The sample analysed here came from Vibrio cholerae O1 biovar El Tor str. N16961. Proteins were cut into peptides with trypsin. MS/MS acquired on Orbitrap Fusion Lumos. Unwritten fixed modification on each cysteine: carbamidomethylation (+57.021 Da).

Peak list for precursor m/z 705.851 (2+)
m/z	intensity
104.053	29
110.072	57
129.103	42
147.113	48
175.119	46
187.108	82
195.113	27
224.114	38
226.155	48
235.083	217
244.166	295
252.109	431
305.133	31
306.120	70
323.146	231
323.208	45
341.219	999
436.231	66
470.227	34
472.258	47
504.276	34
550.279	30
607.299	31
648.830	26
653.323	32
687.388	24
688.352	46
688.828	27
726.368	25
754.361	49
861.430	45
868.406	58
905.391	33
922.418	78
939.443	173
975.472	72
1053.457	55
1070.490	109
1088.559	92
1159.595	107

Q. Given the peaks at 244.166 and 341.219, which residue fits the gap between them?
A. A gap of 97.053 fits proline (P), residue mass 97.053.

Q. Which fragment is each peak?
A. 147.113: y1, 244.166: y2, 341.219: y3, 472.258: y4, 861.430: y8, 975.472: y9, 1088.559: y10, 1159.595: y11, 648.830: y12++, 252.109: b2, 323.146: b3, 436.231: b4, 550.279: b5, 607.299: b6, 754.361: b7, 868.406: b8, 939.443: b9, 470.227: b9++, 1070.490: b10, 129.103: y1-H2O, 226.155: y2-H2O, 323.208: y3-H2O, 235.083: b2-NH3, 305.133: b3-H2O, 306.120: b3-NH3, 922.418: b9-NH3, 1053.457: b10-NH3, 224.114: a2, 726.368: a7, 195.113: int. PP, 104.053: imm. M, 110.072: imm. H

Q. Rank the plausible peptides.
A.
1. NHALNGFNAMPPK (firm, 99%)

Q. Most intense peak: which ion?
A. The identity of the m/z 341.219 peak is y3: the last 3 residues (PPK), charge 1+.

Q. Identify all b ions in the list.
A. b2, b3, b4, b5, b6, b7, b8, b9 and b10.

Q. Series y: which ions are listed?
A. y1, y2, y3, y4, y8, y9, y10, y11 and y12.

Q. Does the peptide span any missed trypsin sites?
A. None.